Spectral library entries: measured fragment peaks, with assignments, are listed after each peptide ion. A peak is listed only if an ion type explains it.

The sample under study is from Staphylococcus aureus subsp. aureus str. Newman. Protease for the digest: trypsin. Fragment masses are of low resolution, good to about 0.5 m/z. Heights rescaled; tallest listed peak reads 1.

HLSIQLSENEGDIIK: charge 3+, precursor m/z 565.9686
m/z 494.18 (I 1.00) y9-18^2+ or y9-17^2+,
m/z 775.47 (I 0.74) b14^2+,
m/z 545.55 (I 0.68) y5,
m/z 788.54 (I 0.61) y7,
m/z 579.39 (I 0.61) b5,
m/z 718.84 (I 0.57) b13^2+,
m/z 692.48 (I 0.55) b6,
m/z 390.38 (I 0.34) b7^2+,
m/z 346.85 (I 0.27) b6^2+,
m/z 917.56 (I 0.27) y8,
m/z 290.25 (I 0.24) b5^2+
Probability correct: 99%